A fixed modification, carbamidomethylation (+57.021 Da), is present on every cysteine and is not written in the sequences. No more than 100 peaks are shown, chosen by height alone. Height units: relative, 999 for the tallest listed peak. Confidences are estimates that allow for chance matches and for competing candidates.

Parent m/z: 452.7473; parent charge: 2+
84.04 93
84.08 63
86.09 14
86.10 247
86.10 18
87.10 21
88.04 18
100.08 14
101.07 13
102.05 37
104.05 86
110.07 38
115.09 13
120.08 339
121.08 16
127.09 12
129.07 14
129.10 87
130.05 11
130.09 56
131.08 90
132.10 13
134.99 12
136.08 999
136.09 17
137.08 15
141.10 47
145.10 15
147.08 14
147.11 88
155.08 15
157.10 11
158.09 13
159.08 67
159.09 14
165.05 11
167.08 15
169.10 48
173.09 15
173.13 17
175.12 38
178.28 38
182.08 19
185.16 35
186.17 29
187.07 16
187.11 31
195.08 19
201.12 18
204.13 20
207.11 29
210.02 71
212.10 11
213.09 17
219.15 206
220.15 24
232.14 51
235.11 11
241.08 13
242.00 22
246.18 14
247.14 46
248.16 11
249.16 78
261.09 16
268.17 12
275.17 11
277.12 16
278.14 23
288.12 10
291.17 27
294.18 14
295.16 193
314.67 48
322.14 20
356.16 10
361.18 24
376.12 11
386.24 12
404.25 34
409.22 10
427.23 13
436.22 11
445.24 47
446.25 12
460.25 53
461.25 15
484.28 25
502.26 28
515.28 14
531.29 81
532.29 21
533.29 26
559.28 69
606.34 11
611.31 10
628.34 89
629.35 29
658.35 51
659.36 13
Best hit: FVVGGPGSGK
Reliability: probable, 95%
Calculated mass: 903.4814 Da
Share of listed intensity explained: 28%
Protein match: Adenylate kinase isoenzyme 1 (AK1, P00568)
Position in protein: 12-21
Species: Homo sapiens
Measured neutral mass: 903.480 Da
Peptide ends: one end was not made by the enzyme
Stretches of unproven order: F1-V2, P6-G7
Marked peaks: K-NH3 immonium at 84.08, F immonium at 120.08, F immonium M+1 at 121.08, y1-H2O at 129.10, y1-NH3 at 130.09, y1 at 147.11, y2-NH3 at 187.11, y2 at 204.13, int GGP at 212.10, a2 at 219.15, a2 M+1 at 220.15, b2 at 247.14, y3 at 291.17, y5-H2O at 427.23, y5 at 445.24, y5 M+1 at 446.25, b5 at 460.25, y6 at 502.26, y7 at 559.28, y8 at 658.35, y8 M+1 at 659.36

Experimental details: The biological source of the sample is Homo sapiens. Experimental condition: material: conditioned medium; strain: leader subpopulation. Protein cleavage by trypsin. Spectra were recorded on Thermo Orbitrap Fusion Lumos Tribrid using HCD fragmentation.